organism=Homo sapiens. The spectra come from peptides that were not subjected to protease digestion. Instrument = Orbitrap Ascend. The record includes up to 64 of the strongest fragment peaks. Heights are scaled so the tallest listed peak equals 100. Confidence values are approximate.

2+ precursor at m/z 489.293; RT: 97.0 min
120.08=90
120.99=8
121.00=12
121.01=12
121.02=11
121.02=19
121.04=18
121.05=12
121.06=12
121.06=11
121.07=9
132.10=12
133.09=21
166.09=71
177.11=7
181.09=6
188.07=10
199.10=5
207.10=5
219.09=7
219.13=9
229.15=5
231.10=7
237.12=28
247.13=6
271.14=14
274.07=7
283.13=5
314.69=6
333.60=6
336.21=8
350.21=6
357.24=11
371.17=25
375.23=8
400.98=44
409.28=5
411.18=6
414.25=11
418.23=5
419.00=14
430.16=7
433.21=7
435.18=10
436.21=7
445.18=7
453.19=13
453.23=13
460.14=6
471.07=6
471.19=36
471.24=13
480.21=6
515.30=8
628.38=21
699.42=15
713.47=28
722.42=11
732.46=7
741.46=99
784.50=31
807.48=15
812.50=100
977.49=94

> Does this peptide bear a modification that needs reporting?
No modifications to list.

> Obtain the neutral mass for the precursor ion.
Result 976.571 Da; calc: (m/z − 1.00728) × 2.

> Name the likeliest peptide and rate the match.
GLSRTLLAF (secure)

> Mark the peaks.
120.08 [immonium F], 166.09 [y1], 237.12 [y2], 314.69 [b6^2], 350.21 [y3], 414.25 [b4], 515.30 [b5], 628.38 [b6], 713.47 [a7], 741.46 [b7], 784.50 [a8], 807.48 [y7], 812.50 [b8]

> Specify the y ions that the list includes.
y1, y2, y3 and y7.

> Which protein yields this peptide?
Small integral membrane protein 10-like protein 1 (SMIM10L1, P0DMW3), residues 30 to 38.

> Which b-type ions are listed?
b4, b5, b6, b7 and b8.